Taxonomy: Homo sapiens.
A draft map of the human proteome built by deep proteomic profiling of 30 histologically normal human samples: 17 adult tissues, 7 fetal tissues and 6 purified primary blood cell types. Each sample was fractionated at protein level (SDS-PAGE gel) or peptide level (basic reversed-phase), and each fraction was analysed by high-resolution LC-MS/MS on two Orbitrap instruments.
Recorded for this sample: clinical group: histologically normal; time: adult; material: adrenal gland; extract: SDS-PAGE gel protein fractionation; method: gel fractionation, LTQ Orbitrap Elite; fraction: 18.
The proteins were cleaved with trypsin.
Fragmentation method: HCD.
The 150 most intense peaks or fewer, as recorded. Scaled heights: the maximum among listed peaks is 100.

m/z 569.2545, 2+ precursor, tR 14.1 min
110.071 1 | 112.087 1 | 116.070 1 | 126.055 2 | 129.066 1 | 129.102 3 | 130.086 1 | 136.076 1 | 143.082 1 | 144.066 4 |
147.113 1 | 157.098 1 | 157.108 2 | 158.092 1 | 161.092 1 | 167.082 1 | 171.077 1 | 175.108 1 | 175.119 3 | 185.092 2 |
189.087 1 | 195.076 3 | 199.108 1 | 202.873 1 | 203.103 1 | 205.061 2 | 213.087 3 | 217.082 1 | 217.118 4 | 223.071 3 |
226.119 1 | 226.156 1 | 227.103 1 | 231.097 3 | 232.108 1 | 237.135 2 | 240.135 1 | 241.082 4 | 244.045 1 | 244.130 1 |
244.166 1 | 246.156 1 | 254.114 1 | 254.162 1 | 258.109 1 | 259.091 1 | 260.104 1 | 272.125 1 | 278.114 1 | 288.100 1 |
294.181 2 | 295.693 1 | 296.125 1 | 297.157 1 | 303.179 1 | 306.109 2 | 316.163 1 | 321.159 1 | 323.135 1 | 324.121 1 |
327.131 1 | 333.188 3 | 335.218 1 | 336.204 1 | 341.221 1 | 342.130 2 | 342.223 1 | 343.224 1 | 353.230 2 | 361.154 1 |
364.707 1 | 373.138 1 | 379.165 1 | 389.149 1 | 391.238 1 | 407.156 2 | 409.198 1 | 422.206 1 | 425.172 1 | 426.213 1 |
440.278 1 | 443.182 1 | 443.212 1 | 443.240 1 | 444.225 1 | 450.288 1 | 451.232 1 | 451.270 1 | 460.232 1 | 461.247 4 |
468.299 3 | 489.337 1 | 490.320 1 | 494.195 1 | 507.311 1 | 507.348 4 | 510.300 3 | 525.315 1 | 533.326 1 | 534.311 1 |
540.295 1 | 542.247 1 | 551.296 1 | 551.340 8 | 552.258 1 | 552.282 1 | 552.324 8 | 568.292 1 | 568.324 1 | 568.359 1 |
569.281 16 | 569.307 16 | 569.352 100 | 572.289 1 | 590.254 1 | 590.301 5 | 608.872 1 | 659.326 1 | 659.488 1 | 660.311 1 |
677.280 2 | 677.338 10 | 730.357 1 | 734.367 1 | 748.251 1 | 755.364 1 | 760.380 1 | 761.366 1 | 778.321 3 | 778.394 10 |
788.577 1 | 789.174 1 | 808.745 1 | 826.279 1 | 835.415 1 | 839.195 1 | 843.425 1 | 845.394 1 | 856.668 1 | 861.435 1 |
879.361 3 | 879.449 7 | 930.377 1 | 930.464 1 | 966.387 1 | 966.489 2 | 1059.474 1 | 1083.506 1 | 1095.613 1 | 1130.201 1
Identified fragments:
| m/z | ion |
|---|---|
| 175.119 | y1 |
| 246.156 | y2 |
| 333.188 | y3 |
| 461.247 | y4 |
| 259.091 | b2 |
| 157.108 | y1-18 |
| 158.092 | y1-17 |
| 316.163 | y3-17 |
| 443.240 | y4-18 |
| 241.082 | b2-18 |
| 342.130 | b3-18 |
| 443.182 | b4-18 |
| 144.066 | a1 |
| 231.097 | a2 |
| 112.087 | Imm-R-17 |
Peptide candidates:
1. [Acetyl]-ESTTSEQSAR - 99%
Chemical formula: C43H72N14O22 | Mass error: -0.1 ppm | Cleavages seen: 5 of 9 | Protein match: ATP synthase F(1) complex subunit gamma, mitochondrial (ATP5F1C, P36542) | Taxon: Homo sapiens | Neutral mass: 1136.494 Da | Stretches of unproven order: E1-S2, T3-E6